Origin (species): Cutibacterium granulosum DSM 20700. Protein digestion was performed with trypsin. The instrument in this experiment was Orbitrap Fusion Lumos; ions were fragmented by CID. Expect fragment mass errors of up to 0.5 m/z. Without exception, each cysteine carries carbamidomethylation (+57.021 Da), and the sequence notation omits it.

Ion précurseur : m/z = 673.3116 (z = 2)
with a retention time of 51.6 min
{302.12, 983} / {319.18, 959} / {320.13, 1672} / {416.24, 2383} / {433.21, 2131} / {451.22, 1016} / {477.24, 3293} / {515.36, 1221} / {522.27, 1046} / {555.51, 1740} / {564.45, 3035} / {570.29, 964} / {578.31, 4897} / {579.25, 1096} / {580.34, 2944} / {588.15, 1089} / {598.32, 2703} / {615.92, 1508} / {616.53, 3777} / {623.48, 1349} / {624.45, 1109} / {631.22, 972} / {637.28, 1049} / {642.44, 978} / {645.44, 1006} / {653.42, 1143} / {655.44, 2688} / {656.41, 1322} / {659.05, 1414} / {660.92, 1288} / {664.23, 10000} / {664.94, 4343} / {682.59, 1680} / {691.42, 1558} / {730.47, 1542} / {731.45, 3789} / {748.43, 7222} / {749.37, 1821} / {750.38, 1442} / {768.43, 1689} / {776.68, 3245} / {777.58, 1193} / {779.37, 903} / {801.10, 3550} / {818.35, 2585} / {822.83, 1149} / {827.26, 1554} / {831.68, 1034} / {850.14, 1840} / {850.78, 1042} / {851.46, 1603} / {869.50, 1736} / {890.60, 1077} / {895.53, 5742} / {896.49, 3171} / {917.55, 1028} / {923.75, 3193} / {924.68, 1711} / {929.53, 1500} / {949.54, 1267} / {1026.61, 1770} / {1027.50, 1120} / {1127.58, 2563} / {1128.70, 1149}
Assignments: b3-H2O or y3-NH3 at 302.12, y3 at 319.18, b3 at 320.13, b4-H2O at 433.21, b4 at 451.22, y5 at 477.24, y11^2 at 564.45, a5 at 570.29, y6 at 578.31, y6 M+1 at 579.25, b5-H2O at 580.34, b5 at 598.32, b6-H2O at 637.28, b6 at 655.44, b6 M+1 at 656.41, parent-H2O^2 at 664.23, y7 at 691.42, y8-H2O at 730.47, y8-NH3 at 731.45, y8 at 748.43, y8 M+1 at 749.37, b7 at 768.43, b8-H2O at 851.46, b8 at 869.50, y9 at 895.53, y9 M+1 at 896.49, y10 at 1026.61, y11 at 1127.58, y11 M+1 at 1128.70
Peptide candidates: {"SMTMFGITGTN[Deamidated]GK": "95%"}
Modified residues: deamidation on N11 | Chemical formula: C56H92N14O20S2 | Calculated mass: 1344.6054 Da | Intensity explained: 57% | Backbone bonds with an ion: 8 of 12 | Protein match: UDP-N-acetylmuramoyl-L-alanyl-D-glutamate--2,6-diaminopimelate ligase (murE, U1EWU2) | Location: 146-158 | Species: Cutibacterium granulosum | Residues whose order the peaks leave open: S1-M2, G9-T10, N11-K13